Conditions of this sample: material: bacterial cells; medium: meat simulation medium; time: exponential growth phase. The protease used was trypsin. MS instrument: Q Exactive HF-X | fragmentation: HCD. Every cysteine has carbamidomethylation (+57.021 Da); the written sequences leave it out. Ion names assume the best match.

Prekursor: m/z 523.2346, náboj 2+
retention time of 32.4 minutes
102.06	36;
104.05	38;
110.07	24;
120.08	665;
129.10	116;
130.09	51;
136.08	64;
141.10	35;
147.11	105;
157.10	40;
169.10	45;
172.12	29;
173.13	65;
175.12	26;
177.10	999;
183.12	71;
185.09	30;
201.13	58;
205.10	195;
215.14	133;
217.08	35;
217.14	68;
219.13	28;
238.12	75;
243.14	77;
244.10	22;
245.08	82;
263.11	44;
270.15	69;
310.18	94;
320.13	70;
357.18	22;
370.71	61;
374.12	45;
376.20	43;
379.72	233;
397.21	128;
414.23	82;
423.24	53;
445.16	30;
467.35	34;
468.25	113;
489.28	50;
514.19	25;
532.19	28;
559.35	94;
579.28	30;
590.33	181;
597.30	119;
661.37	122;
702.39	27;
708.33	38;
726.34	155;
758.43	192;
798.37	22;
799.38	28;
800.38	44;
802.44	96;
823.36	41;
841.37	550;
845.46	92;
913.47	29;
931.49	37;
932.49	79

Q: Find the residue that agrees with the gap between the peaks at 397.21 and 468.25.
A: Taking the difference yields 71.04, in agreement with alanine (A), residue mass 71.04.

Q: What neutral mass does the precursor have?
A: Subtract 1.00728 from the m/z and multiply the result by 2: 1044.455 Da.

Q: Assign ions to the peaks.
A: 102.06 (imm E), 120.08 (imm F), 129.10 (y1-H2O+), 130.09 (y1-NH3+), 136.08 (imm Y), 147.11 (y1+), 177.10 (a2+), 205.10 (b2+), 217.08 (DE-CO internal), 245.08 (DE internal), 263.11 (FD internal), 310.18 (y2+), 320.13 (b3+), 374.12 (DEE internal), 397.21 (y3+), 445.16 (DEEA internal), 468.25 (y4+), 579.28 (y5-H2O+), 597.30 (y5+), 708.33 (y6-H2O+), 726.34 (y6+), 823.36 (y7-H2O+), 841.37 (y7+)

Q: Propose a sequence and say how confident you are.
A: GFDEEASYK
Confidence in the match: very high
Other candidates: none close
Likely interfering peptide: LSSPATLNSR [z=2] - 175.12 (y1+), 201.13 (b2+), 376.20 (y3+), 489.28 (y4+), 590.33 (y5+), 661.37 (y6+), 758.43 (y7+), 845.46 (y8+), 932.49 (y9+)